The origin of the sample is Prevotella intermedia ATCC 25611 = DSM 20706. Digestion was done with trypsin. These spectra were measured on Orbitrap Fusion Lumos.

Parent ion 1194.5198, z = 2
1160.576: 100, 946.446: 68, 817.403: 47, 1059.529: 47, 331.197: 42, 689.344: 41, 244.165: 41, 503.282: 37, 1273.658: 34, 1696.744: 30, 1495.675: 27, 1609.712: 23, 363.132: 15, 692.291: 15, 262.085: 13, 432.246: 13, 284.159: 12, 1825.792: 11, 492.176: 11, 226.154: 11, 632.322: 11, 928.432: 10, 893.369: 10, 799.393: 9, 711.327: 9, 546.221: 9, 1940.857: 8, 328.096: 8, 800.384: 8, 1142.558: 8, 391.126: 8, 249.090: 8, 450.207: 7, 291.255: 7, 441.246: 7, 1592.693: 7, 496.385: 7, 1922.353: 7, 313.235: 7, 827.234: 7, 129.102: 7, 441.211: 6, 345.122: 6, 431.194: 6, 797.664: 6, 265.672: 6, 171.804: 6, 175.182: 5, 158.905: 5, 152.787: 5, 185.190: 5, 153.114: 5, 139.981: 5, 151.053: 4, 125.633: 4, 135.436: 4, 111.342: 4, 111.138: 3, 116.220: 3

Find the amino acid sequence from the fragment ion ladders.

Neutral mass 2387.025 Da (precursor m/z 1194.5198, 2+).

The y series goes from the C-terminus, and its starting value is water plus a proton (19.018):
y2 244.165: +225.147 = a gap, perhaps K + P
y3 331.197: +87.032 = S
y4 432.246: +101.049 = T
y5 503.282: +71.036 = A
y6 632.322: +129.040 = E
y7 689.344: +57.022 = G
y8 817.403: +128.059 = Q
y9 946.446: +129.043 = E
y10 1059.529: +113.083 = L/I
y11 1160.576: +101.047 = T
y12 1273.658: +113.082 = L/I
y13 1495.675: +222.017 = C(+119.00)
y14 1609.712: +114.037 = N
y15 1696.744: +87.032 = S
y16 1825.792: +129.048 = E
Gap between the last y ion and the whole peptide (MH+): 562.24 = an open gap

b ladder from the N-terminus, baseline proton = 1.007:
b? 692.291: +691.284 = an open gap
b? 893.369: +201.078 = a gap, perhaps N + S

What the steps support is {562.24}ESNC[+119.0041]LTLEQGEATS{225.147}; they leave the rest open. Each L may be isoleucine.

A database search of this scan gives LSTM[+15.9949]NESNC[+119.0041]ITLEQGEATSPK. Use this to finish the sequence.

LSTM[+15.9949]N weighs 562.242, for the gap of 562.24.
PK weighs 225.148, for the gap of 225.147.
Peptide mass: 2387.029 Da (calculated).

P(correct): 90%
Peak labels:
| m/z | ion |
|---|---|
| 129.102 | y1-H2O |
| 226.154 | y2-H2O |
| 244.165 | y2 |
| 249.090 | internal TM[+15.9949] |
| 262.085 | internal M[+15.9949]N |
| 284.159 | b3-H2O |
| 331.197 | y3 |
| 345.122 | internal TM[+15.9949]N-H2O |
| 363.132 | internal TM[+15.9949]N |
| 391.126 | internal M[+15.9949]NE |
| 431.194 | b4-H2O |
| 432.246 | y4 |
| 492.176 | internal TM[+15.9949]NE |
| 503.282 | y5 |
| 546.221 | b5-NH3 |
| 632.322 | y6 |
| 689.344 | y7 |
| 692.291 | b6 |
| 799.393 | y8-H2O |
| 800.384 | y8-NH3 |
| 817.403 | y8 |
| 893.369 | b8 |
| 928.432 | y9-H2O |
| 946.446 | y9 |
| 1059.529 | y10 |
| 1142.558 | y11-H2O |
| 1160.576 | y11 |
| 1273.658 | y12 |
| 1495.675 | y13 |
| 1592.693 | y14-NH3 |
| 1609.712 | y14 |
| 1696.744 | y15 |
| 1825.792 | y16 |